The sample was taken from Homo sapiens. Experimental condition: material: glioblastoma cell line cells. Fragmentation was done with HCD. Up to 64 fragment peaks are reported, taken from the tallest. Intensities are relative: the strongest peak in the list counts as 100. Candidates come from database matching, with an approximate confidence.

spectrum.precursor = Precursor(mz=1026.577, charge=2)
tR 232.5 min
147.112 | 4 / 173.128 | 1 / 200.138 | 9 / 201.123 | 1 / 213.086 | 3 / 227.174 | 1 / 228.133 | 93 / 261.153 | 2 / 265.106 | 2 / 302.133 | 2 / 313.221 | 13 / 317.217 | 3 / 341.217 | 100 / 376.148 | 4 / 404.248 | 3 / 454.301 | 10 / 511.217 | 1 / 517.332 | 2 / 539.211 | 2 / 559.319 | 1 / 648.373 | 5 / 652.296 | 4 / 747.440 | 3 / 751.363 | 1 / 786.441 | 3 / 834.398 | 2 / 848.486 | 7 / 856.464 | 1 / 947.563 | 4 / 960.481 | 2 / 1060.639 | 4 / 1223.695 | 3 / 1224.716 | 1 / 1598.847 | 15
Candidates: {"[+43.0058]-ALLLPDYYLVTVMLSGIK": "99%"}
Modifications: carbamylation on the N-terminus | Formula: C97H158N20O26S | Calculated monoisotopic mass: 2051.1377 Da | Bond coverage: 13 of 17
Peak labels:
* 341.217 = b3
* 228.133 = b2
* 1598.847 = y14
* 313.221 = a3
* 454.301 = b4
* 200.138 = a2
* 848.486 = y8
* 648.373 = y6
* 1060.639 = y10
* 652.296 = PDYYL internal
* 947.563 = y9
* 147.112 = y1
* 376.148 = PDY internal
* 1223.695 = y11
* 317.217 = y3
* 747.440 = y7
* 213.086 = PD internal
* 404.248 = y4
* 539.211 = PDYY internal
* 517.332 = y5
* 227.174 = LL internal
* 201.123 = VT internal
* 173.128 = VT-CO internal
* 856.464 = y15^2+
* 751.363 = PDYYLV internal